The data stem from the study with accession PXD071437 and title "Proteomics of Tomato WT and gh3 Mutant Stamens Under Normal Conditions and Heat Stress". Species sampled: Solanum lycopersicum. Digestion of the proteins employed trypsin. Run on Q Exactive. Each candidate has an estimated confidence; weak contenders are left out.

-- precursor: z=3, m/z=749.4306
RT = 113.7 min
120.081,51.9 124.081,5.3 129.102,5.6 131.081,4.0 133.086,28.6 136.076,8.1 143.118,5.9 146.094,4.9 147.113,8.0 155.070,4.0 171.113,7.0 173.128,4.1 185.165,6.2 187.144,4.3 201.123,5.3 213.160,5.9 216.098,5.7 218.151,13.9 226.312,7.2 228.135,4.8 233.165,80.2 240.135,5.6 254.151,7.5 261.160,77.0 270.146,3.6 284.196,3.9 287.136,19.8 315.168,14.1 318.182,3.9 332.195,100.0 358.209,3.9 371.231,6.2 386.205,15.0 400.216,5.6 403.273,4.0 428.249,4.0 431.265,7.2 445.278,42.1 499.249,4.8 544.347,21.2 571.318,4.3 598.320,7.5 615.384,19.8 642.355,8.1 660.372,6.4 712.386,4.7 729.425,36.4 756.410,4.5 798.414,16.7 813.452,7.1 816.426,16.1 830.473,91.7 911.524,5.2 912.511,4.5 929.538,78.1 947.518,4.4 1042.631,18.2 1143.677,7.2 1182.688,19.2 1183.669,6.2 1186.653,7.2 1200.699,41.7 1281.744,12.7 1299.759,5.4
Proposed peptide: LFAVGTASSLVGTLVTNAVLNAK (prob. 99%)
Modified residues: none
Mass error: +0.8 ppm
Bonds covered: 16 of 22
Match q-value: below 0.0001
Protein match: Protein RETICULATA-RELATED 4, chloroplastic (LOC101245023, A0A3Q7IY58)
Protein positions: 290-312
Species: Solanum lycopersicum
Precursor neutral mass: 2245.270 Da
Fragment ions:
ion	m/z
immonium F	120.081
y1-H2O+	129.102
internal-AV-CO	143.118
y1+	147.113
internal-AV	171.113
internal-LV-CO	185.165
y2-NH3+	201.123
internal-LV	213.160
internal-TN	216.098
y2+	218.151
internal-LN	228.135
a2+	233.165
b2+	261.160
internal-AVL	284.196
internal-TNA	287.136
y3-NH3+	315.168
internal-FAV	318.182
b3+	332.195
internal-LVGT	371.231
internal-VTNA	386.205
a4+	403.273
y4-NH3+	428.249
b4+	431.265
y4+	445.278
y5+	544.347
b6-H2O+	571.318
y6+	615.384
b7-H2O+	642.355
b7+	660.372
y7+	729.425
y8-NH3+	813.452
b9-H2O+	816.426
y8+	830.473
y9-H2O+	911.524
y9-NH3+	912.511
y9+	929.538
b10+	947.518
y10+	1042.631
y11+	1143.677
y12-H2O+	1182.688
y12-NH3+	1183.669
b13-H2O+	1186.653
y12+	1200.699
y13-H2O+	1281.744
y13+	1299.759